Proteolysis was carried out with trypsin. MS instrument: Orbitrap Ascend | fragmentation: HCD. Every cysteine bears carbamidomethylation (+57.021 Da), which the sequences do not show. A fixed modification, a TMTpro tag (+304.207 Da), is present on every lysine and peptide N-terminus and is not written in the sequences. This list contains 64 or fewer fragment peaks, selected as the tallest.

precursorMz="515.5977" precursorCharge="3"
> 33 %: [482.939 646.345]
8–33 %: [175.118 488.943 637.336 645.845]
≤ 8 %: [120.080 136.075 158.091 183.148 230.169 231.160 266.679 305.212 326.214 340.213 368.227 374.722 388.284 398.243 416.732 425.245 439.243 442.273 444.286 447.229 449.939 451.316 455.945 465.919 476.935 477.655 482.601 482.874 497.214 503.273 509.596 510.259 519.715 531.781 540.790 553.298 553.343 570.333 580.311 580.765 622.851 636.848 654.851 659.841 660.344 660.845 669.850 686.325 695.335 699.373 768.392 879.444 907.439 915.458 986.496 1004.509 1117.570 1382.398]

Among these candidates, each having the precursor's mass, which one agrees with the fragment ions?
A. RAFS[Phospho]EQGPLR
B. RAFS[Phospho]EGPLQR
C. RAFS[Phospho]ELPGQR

A, that is, RAFS[Phospho]EQGPLR. Matched b and y ions: 8 for A, 6 for B and 6 for C.

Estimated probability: 99%
Ions assigned:
precursor-98^3: 482.94
y1: 175.12
b7-98^2: 531.78
b4-98^2: 374.72
y4: 442.27
y5: 570.33
imm. F: 120.08
b1^2: 231.16
y1-17: 158.09
b5-98^2: 439.24
b8-98^2: 580.31
cleaved tag: 305.21
b9-98^2: 636.85
y9-98: 986.50
y7-98: 768.39
y4-17: 425.25
y6: 699.37
precursor-18^3: 509.60
y8-98: 915.46
b3^2: 340.21
y3-17: 368.23
b6-98^2: 503.27
b2^2: 266.68
y5-17: 553.30
b7^2: 580.77